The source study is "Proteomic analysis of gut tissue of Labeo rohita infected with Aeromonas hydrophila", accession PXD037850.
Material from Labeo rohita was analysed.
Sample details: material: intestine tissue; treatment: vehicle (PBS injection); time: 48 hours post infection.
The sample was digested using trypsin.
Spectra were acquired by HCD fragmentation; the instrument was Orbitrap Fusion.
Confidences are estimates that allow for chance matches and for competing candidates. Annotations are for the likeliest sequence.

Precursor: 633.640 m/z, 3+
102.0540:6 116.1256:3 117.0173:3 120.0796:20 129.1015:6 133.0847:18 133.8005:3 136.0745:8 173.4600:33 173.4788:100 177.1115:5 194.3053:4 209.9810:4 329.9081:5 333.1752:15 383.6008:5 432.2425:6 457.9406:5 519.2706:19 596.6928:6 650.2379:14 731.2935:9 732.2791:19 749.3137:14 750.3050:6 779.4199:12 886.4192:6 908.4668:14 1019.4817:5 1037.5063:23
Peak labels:
ion	m/z
y(3)	333.1752
y(4)	432.2425
y(5)	519.2706
y(7)	779.4199
y(8)	908.4668
y(9)	1037.5063
b(5)	650.2379
b(6)	749.3137
y(1)-H2O	129.1015
b(6)-H2O	731.2935
b(6)-NH3	732.2791
immonium E	102.0540
immonium F	120.0796
immonium Y	136.0745
Best match: QEYDNVIEEFLSVGEK
Confidence in the match: confident
Runners-up: none
Molecular formula: C84H127N19O31
Share of listed intensity explained: 47%
Backbone bonds with an ion: 8 of 15
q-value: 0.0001
Observed mass: 1897.898 Da
Order not fixed by the main ion series: Q1-N5, F10-L11, G14-K16